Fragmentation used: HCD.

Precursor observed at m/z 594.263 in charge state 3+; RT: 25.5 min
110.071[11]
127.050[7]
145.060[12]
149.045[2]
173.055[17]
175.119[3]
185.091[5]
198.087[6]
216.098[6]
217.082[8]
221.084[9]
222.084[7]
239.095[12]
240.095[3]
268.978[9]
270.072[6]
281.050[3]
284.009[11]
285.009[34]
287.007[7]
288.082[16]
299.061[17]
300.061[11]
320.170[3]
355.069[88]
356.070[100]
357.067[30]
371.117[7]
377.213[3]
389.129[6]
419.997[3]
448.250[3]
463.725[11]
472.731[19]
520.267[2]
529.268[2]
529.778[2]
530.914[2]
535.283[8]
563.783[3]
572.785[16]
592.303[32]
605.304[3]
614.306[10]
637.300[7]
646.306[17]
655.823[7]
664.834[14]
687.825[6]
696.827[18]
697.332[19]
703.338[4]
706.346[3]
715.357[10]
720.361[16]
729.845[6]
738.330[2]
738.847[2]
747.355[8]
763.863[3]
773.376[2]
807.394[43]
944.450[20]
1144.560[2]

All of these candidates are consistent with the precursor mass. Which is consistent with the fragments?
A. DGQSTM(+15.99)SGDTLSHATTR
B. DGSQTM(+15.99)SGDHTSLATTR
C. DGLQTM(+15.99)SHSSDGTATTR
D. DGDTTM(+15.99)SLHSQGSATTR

It's D: DGDTTM(+15.99)SLHSQGSATTR.

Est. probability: 99%
Fragment matches: [(110.071, "Imm-H"), (145.060, "a2+"), (173.055, "b2+"), (175.119, "y1+"), (198.087, "int(SQ-H2O)"), (216.098, "int(SQ)"), (217.082, "int(DT)"), (270.072, "b3-H2O+"), (288.082, "b3+"), (371.117, "b4-H2O+"), (377.213, "y3+"), (389.129, "b4+"), (448.250, "y4+"), (463.725, "y9-H2O++"), (472.731, "y9++"), (520.267, "y10-H2O++"), (529.268, "y10++"), (535.283, "y5+"), (563.783, "y11-H2O++"), (572.785, "y11++"), (592.303, "y6+"), (614.306, "y12-CH4SO++"), (637.300, "y12-H2O++"), (646.306, "y12++"), (664.834, "y13-CH4SO++"), (687.825, "y13-H2O++"), (696.827, "y13++"), (697.332, "y13++ M+1"), (703.338, "y7-NH3+"), (715.357, "y14-CH4SO++"), (720.361, "y7+"), (738.847, "y14-NH3++"), (747.355, "y14++"), (807.394, "y8+"), (944.450, "y9+"), (1144.560, "y11+")]